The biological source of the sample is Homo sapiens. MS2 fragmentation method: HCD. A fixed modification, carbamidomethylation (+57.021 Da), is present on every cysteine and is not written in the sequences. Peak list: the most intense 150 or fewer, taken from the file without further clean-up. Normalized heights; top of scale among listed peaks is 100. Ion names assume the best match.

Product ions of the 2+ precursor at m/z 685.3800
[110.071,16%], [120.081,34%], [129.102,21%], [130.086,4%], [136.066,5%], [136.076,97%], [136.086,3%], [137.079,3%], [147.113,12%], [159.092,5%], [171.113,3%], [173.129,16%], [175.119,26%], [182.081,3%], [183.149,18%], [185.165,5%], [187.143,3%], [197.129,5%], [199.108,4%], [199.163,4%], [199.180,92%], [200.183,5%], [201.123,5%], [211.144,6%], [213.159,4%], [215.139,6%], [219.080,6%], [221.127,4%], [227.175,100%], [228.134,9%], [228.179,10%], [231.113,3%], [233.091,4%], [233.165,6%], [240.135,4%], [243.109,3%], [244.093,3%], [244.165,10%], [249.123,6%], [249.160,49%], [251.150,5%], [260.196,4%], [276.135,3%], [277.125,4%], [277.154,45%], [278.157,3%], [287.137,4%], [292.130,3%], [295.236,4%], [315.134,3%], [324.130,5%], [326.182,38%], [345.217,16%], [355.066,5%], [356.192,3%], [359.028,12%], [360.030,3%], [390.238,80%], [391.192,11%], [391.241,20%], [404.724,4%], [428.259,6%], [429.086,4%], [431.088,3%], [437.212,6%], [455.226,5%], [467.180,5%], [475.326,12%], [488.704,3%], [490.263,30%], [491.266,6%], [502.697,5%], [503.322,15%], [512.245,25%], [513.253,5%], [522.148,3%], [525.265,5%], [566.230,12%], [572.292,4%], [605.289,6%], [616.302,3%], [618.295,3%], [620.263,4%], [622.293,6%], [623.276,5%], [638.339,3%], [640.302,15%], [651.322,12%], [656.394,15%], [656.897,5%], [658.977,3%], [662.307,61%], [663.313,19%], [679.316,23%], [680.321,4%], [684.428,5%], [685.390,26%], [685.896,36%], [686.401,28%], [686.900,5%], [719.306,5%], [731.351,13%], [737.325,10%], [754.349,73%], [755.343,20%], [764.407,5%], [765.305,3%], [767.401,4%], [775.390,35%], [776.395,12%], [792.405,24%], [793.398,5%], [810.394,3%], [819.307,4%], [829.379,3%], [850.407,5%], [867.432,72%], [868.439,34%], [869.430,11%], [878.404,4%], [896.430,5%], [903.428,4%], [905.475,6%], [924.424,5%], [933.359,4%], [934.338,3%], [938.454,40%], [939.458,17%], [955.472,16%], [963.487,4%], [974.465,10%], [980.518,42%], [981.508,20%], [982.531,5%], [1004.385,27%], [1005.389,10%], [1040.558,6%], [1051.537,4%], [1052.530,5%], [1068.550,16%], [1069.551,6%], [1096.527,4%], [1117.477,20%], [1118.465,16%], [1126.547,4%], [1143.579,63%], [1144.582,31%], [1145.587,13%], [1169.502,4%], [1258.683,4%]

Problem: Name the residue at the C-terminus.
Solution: The residue is glycine (G).

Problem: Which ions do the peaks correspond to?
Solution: {"326.182": "y3", "455.226": "y4", "512.245": "y5", "640.302": "y6", "754.349": "y7", "867.432": "y8", "980.518": "y9", "1143.579": "y10", "572.292": "y10++", "227.175": "b2", "390.238": "b3", "503.322": "b4", "171.113": "y2-H2O", "437.212": "y4-H2O", "622.293": "y6-H2O", "623.276": "y6-NH3", "737.325": "y7-NH3", "850.407": "y8-NH3", "963.487": "y9-NH3", "1126.547": "y10-NH3", "199.180": "a2", "475.326": "a4", "228.134": "internal IN", "243.109": "internal NQ", "249.160": "internal LY-CO", "251.150": "internal HL", "277.154": "internal LY", "324.130": "internal GEH", "356.192": "internal INQ", "110.071": "H immonium", "136.076": "Y immonium", "137.079": "Y immonium M+1", "200.183": "a2 M+1", "228.179": "b2 M+1", "278.157": "internal LY M+1", "391.241": "b3 M+1", "513.253": "y5 M+1", "868.439": "y8 M+1", "1144.582": "y10 M+1", "1145.587": "y10 M+2"}

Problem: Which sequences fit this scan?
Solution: ILYLINQGEHLG
P(correct): 99%
Not ruled out: none

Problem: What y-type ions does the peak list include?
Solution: y3, y4, y5, y6, y7, y8, y9 and y10.